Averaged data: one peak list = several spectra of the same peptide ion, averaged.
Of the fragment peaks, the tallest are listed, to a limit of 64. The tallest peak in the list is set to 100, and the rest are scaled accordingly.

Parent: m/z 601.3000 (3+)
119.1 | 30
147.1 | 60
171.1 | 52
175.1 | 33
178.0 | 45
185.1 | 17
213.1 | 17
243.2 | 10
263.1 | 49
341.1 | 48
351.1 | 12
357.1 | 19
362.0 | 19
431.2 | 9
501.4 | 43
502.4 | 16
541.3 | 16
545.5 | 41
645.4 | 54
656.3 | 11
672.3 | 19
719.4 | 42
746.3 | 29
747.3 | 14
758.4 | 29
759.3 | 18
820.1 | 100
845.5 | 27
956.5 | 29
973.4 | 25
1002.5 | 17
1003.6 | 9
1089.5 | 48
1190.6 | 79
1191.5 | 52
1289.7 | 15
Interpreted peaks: 820.1 [y15^2+] | 1190.6 [y11] | 147.1 [y1] | 645.4 [y12^2+] | 1191.5 [y11 isotope] | 1089.5 [y10] | 501.4 [y5] | 719.4 [y13^2+] | 545.5 [y10^2+] | 758.4 [y7] | 357.1 [b6^2+] | 759.3 [y7 isotope] | 1002.5 [y9] | 502.4 [y5 isotope] | 1289.7 [y12] | 1003.6 [y9 isotope]
Interpretation: YSDFVTSEDKEGLIAK 99%
Modifications: none
Formula: C80H124N18O29
Share of listed intensity explained: 56%

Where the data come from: The sample was taken from Zea mays. Frag. method: HCD. Fragment masses are of low resolution, good to about 0.5 m/z.